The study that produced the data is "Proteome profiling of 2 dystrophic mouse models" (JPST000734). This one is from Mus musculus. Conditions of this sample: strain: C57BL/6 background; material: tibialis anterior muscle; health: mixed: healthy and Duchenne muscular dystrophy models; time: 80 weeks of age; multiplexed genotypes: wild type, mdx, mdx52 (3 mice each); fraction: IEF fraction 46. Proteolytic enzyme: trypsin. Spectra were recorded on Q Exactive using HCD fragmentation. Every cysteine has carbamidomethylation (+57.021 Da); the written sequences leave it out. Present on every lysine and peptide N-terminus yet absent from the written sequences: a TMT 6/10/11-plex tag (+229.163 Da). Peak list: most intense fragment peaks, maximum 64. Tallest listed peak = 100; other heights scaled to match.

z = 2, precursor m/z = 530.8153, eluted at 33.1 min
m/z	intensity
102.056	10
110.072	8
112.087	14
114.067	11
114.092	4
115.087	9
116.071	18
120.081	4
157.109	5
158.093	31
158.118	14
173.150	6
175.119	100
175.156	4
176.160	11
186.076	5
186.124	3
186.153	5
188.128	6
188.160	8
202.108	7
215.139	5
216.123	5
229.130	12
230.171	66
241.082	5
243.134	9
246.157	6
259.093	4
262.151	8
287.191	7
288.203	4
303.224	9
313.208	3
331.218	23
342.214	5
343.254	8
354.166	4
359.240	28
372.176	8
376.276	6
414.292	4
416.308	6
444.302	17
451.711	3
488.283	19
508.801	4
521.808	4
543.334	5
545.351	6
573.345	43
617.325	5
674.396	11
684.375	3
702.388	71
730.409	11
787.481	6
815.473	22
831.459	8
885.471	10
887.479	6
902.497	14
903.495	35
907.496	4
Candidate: TIEELAR
P(correct): 50%
Alternatives: TLEELAR (prob. 50%)
Mass alone cannot separate the I and L versions.
Identified fragments (top candidate):
102.056	10	imm. E
110.072	8	unassigned
112.087	14	imm. R-NH3
114.067	11	unassigned
114.092	4	unassigned
115.087	9	unassigned
116.071	18	unassigned
120.081	4	unassigned
157.109	5	y1-H2O
158.093	31	y1-NH3
158.118	14	unassigned
173.150	6	unassigned
175.119	100	y1
175.156	4	unassigned
176.160	11	unassigned
186.076	5	unassigned
186.124	3	unassigned
186.153	5	unassigned
188.128	6	unassigned
188.160	8	unassigned
202.108	7	unassigned
215.139	5	int IE-CO
216.123	5	unassigned
229.130	12	y2-NH3
230.171	66	cleaved tag
241.082	5	int EE-H2O
243.134	9	int IE
246.157	6	y2
259.093	4	int EE
262.151	8	unassigned
287.191	7	unassigned
288.203	4	unassigned
303.224	9	a1
313.208	3	unassigned
331.218	23	b1
342.214	5	y3-NH3
343.254	8	unassigned
354.166	4	int IEE-H2O
359.240	28	y3
372.176	8	int IEE
376.276	6	unassigned
414.292	4	unassigned
416.308	6	a2
444.302	17	b2
451.711	3	unassigned
488.283	19	y4
508.801	4	unassigned
521.808	4	prec-H2O++
543.334	5	unassigned
545.351	6	a3
573.345	43	b3
617.325	5	y5
674.396	11	a4
684.375	3	b4-H2O
702.388	71	b4
730.409	11	y6
787.481	6	a5
815.473	22	b5
831.459	8	unassigned
885.471	10	unassigned
887.479	6	unassigned
902.497	14	unassigned
903.495	35	unassigned
907.496	4	unassigned